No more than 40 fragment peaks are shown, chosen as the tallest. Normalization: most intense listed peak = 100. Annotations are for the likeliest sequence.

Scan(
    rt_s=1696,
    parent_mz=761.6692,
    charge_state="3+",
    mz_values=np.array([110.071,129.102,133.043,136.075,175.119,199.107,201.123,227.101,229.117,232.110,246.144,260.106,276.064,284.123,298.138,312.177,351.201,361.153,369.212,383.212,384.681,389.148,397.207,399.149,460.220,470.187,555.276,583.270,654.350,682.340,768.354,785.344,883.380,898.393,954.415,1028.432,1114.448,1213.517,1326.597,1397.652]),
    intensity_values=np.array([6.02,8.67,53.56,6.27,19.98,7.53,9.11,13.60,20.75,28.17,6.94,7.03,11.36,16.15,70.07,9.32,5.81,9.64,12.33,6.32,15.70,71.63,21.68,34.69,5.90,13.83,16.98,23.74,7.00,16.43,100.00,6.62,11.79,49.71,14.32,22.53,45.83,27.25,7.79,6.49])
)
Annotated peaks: 768.354 y6; 389.148 b3; 133.043 imm C(cam); 898.393 y16^2; 1114.448 y9; 399.149 internal PEGD; 232.110 internal C[Carbamidomethyl]V-CO; 1213.517 y10; 583.270 internal PEGDAL; 229.117 b2; 175.119 y1; 284.123 internal PEG; 384.681 y6^2; 954.415 y8; 470.187 internal PEGDA; 227.101 internal PE; 883.380 y7; 276.064 internal DC[Carbamidomethyl]; 361.153 a3; 312.177 y2; 201.123 a2; 1326.597 y11; 199.107 internal PE-CO; 260.106 internal C[Carbamidomethyl]V; 785.344 y14^2; 383.212 y3; 110.071 imm H
Peptide call: LDC[Carbamidomethyl]VPEGDALVC[Carbamidomethyl]ADPC[Carbamidomethyl]QAHR
P(correct): 0.99
Not ruled out: none found
Formula: C92H147N29O33S3 | Cleavages seen: 13 of 19 | From protein: Uromodulin (UMOD, P07911) | Protein's organism: Homo sapiens | Neutral mass: 2281.986 Da

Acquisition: This sample is of Homo sapiens origin. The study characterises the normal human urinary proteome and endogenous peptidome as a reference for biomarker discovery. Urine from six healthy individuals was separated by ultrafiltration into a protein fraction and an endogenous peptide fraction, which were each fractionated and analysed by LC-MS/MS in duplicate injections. Recorded for this sample: material: urine; clinical group: healthy; extract: protein fraction (ultrafiltration retentate, digested); fraction: fraction 6; method: LC-MS/MS, Q Exactive. MS/MS fragmentation: HCD.